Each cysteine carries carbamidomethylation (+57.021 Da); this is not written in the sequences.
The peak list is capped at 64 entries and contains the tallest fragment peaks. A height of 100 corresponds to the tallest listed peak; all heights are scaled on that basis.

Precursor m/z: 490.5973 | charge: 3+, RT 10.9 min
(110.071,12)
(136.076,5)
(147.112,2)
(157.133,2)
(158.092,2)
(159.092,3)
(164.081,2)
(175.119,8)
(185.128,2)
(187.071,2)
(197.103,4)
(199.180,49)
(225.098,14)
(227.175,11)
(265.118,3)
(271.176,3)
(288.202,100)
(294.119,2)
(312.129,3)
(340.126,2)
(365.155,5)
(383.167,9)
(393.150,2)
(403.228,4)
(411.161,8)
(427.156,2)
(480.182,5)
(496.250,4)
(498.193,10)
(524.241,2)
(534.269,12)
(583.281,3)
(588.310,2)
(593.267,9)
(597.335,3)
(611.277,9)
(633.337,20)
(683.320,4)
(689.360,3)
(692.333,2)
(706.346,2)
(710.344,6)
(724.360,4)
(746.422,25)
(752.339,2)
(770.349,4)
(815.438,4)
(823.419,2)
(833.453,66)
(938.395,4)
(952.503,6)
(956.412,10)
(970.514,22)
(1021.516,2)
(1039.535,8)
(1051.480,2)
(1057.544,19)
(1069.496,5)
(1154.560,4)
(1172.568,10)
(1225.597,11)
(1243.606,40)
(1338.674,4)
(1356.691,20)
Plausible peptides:
1. LLADSHSLVMDLR (99%)
Modified residues: none
Elemental formula: C63H108N18O20S
Theoretical neutral mass: 1468.7708 Da
Error: -0.5 ppm
Bond coverage: 12 of 12
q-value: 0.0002
Residues the ladder does not order: none
Fragment ions:
mz,ion
110.07,immonium H
157.13,int(LA-28)
158.09,y1-17
175.12,y1
185.13,int(LA)
187.07,int(AD)
197.10,int(SH-28)
199.18,a2
225.10,int(SH)
227.18,b2
271.18,y2-17
288.20,y2
294.12,int(SHS-18)
312.13,int(SHS)
340.13,int(DSH)
403.23,y3
411.16,int(ADSH)
427.16,int(DSHS)
534.27,y4
633.34,y5
706.35,b7-18
724.36,b7
746.42,y6
815.44,y7-18
833.45,y7
952.50,y8-18
970.51,y8
1039.54,y9-18
1057.54,y9
1154.56,y10-18
1172.57,y10
1225.60,y11-18
1243.61,y11
1338.67,y12-18
1356.69,y12

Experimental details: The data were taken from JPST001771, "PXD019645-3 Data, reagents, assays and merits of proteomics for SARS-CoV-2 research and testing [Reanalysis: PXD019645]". Recorded for this sample: material: cells. Protease: trypsin. The peptides were measured on Orbitrap Fusion Lumos.